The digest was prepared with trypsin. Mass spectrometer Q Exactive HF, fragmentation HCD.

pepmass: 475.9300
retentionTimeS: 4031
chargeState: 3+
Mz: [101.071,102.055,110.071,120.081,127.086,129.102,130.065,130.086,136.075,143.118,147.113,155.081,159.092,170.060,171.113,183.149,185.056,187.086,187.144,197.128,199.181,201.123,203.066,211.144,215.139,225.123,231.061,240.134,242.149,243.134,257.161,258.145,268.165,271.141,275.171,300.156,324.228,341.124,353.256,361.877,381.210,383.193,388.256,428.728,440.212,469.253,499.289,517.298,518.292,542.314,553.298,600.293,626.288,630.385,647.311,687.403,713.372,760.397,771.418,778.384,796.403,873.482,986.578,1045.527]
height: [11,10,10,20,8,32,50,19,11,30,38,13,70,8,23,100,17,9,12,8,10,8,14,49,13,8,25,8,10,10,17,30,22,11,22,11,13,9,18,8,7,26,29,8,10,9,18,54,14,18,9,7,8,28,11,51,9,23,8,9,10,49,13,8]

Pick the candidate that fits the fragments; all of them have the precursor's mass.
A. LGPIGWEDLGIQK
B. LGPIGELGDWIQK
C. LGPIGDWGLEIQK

C, namely LGPIGDWGLEIQK.

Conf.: confident, 99%
Fragment assignments:
* 147.113 = y1
* 275.171 = y2
* 388.256 = y3
* 517.298 = y4
* 630.385 = y5
* 687.403 = y6
* 873.482 = y7
* 1045.527 = y9
* 171.113 = b2
* 268.165 = b3
* 553.298 = b6
* 796.403 = b8
* 129.102 = y1-H2O
* 130.086 = y1-NH3
* 257.161 = y2-H2O
* 258.145 = y2-NH3
* 499.289 = y4-H2O
* 428.728 = y7-NH3(2+)
* 778.384 = b8-H2O
* 143.118 = a2
* 127.086 = internal GP-CO
* 155.081 = internal GP
* 183.149 = internal PI-CO
* 211.144 = internal PI
* 215.139 = internal LE-CO
* 225.123 = internal LE-H2O
* 242.149 = internal IQ
* 243.134 = internal LE
* 300.156 = internal GLE
* 383.193 = internal PIGD
* 101.071 = Q immonium
* 102.055 = E immonium
* 159.092 = W immonium